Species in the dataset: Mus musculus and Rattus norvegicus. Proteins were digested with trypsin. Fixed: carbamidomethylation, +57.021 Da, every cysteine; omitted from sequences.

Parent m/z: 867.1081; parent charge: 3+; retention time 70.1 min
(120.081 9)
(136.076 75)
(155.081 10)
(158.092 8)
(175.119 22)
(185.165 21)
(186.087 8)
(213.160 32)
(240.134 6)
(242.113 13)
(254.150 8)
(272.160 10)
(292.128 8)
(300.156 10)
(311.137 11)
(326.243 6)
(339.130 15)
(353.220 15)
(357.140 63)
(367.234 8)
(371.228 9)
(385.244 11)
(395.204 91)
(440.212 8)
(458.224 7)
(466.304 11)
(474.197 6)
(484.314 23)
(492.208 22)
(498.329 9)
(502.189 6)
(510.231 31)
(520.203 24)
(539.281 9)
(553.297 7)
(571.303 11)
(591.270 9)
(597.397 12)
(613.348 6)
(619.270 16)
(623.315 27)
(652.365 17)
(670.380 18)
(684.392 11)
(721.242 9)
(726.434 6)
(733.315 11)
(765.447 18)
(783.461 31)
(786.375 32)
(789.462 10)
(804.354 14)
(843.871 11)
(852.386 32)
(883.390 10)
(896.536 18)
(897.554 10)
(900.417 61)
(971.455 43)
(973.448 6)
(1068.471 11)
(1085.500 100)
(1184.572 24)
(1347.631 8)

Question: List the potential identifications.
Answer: VLLSAIEGIPGSDYVNANYIDGYR [99%]

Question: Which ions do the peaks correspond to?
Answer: 175.12 y(1), 395.20 y(3), 510.23 y(4), 623.32 y(5), 786.38 y(6), 900.42 y(7), 971.46 y(8), 1085.50 y(9), 1184.57 y(10), 1347.63 y(11), 852.39 y(15)^2, 213.16 b(2), 326.24 b(3), 484.31 b(5), 597.40 b(6), 726.43 b(7), 783.46 b(8), 896.54 b(9), 158.09 y(1)-NH3, 883.39 y(7)-NH3, 1068.47 y(9)-NH3, 843.87 y(15)-NH3^2, 466.30 b(5)-H2O, 765.45 b(8)-H2O, 185.17 a(2), 155.08 internal PG, 186.09 internal NA, 242.11 internal PGS, 254.15 internal LSA-H2O, 272.16 internal LSA, 300.16 internal IEG, 357.14 internal PGSD, 385.24 internal LLSA, 492.21 internal DYVN, 520.20 internal PGSDY, 619.27 internal PGSDYV, 136.08 immonium Y

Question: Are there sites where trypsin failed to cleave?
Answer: No site was missed.

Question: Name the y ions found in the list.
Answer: y1, y3, y4, y5, y6, y7, y8, y9, y10, y11 and y15.

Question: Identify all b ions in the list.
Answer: b2, b3, b5, b6, b7, b8 and b9.

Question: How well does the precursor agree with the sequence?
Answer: From the calculated m/z, 867.1061, an error of +2.3 ppm follows.